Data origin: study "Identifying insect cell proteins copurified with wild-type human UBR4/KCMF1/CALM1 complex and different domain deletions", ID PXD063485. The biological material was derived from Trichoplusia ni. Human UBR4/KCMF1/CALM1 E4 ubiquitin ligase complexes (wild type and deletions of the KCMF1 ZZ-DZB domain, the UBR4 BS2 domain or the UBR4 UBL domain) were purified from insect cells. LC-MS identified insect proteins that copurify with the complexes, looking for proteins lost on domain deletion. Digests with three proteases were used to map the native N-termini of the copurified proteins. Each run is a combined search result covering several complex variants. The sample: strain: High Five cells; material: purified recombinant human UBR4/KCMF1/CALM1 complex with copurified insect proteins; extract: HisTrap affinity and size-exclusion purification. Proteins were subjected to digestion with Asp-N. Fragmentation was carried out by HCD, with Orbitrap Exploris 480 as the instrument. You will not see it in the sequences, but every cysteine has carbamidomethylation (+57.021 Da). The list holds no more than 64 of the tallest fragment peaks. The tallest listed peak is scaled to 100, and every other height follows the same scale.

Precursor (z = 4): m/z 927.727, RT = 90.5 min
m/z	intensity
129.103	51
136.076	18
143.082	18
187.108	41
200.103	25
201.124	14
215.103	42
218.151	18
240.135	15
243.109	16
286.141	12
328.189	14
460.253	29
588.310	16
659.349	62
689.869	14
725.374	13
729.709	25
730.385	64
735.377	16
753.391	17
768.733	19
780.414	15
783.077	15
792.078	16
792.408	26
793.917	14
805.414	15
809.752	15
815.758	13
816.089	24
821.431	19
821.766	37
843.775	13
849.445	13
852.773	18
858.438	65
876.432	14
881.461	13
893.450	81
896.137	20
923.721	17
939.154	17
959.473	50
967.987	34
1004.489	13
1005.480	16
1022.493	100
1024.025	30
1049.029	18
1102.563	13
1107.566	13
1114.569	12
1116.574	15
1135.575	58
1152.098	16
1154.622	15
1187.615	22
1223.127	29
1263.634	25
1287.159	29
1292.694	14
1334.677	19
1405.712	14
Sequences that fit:
1. DVLLAWRSNVHSAHEAMKSVAAAQIEYAAQNQKA | very strong, 99%
Modified residues: none
Chemical formula: C161H255N49O50S
Monoisotopic mass: 3706.8638 Da
Measured neutral mass: 3706.879 Da
Peak labels:
  218.151 y2
  460.253 y4
  588.310 y5
  659.349 y6
  730.385 y7
  893.450 y8
  1022.493 y9
  1135.575 y10
  1263.634 y11
  1334.677 y12
  1405.712 y13
  215.103 b2
  328.189 b3
  1154.622 b10
  689.869 b12^2
  793.917 b14^2
  858.438 b15^2
  959.473 b17^2
  1116.574 b20^2
  1152.098 b21^2
  1187.615 b22^2
  792.078 b22^3
  1223.127 b23^2
  815.758 b23^3
  1287.159 b24^2
  896.137 b25^3
  939.154 b26^3
  201.124 y2-NH3
  876.432 y8-NH3
  1004.489 y9-H2O
  1005.480 y9-NH3
  1107.566 b20-H2O^2
  187.108 a2
  143.082 int(AA)
  200.103 int(AQ)
  243.109 int(QN)
  136.076 immonium Y
  792.408 b22^3 M+1
  816.089 b23^3 M+1